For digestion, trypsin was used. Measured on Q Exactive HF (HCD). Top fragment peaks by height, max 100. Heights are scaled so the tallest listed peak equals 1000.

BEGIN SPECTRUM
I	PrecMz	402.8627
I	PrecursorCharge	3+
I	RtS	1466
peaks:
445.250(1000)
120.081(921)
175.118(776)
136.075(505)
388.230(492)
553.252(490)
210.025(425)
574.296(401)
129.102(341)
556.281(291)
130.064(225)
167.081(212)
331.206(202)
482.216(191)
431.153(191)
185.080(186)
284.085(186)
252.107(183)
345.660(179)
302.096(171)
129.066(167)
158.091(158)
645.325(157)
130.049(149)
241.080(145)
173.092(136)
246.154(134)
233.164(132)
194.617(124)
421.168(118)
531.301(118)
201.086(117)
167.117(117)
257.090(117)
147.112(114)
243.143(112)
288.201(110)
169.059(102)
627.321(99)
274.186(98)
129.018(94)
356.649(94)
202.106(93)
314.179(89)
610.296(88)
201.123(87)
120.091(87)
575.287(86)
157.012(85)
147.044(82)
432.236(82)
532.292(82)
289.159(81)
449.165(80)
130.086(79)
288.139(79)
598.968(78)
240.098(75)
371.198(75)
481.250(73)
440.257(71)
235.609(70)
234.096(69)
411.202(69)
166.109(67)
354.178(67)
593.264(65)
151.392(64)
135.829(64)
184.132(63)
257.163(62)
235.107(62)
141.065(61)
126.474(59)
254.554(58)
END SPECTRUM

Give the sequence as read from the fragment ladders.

Precursor neutral mass is 1205.566 Da (m/z 402.8627, charge state 3+).

Stepping through the y ions from the C-terminus, beginning from water plus a proton (19.018):
y1 175.118: +156.100 = R
y2 274.186: +99.068 = V
y3 331.206: +57.020 = G
y4 388.230: +57.024 = G
y5 445.250: +57.020 = G
y6 574.296: +129.046 = E
y7 645.325: +71.029 = A
Beyond the last y ion, up to the whole peptide (MH+): 561.25 = unidentified residues

b ladder as read from the N-terminus, with a proton (1.007) as the base:
b? 302.096: +301.089 = possibly D + W
b? 449.165: +147.069 = F

b 449.165 plus y 645.325 differs from the neutral mass plus two protons by 113.09 = L/I

From these steps alone: (301.089 Da)FLAEGGGVR. Each L may be isoleucine.

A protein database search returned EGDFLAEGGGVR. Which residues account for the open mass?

- EGD: calculated 301.091, observed 301.089
Its calculated mass is 1205.568 Da, and the precursor gives 1205.566.

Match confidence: near certain
Peak assignments:
445.250: y5
120.081: imm. F
175.118: y1
388.230: y4
574.296: y6
556.281: y6-H2O
331.206: y3
431.153: b4-H2O
284.085: b3-H2O
302.096: b3
158.091: y1-NH3
645.325: y7
173.092: int AE-CO
194.617: y4++
421.168: a4
201.086: int AE
169.059: b2-H2O
627.321: y7-H2O
274.186: y2
314.179: y3-NH3
449.165: b4
371.198: y4-NH3
166.109: y3++
257.163: y2-NH3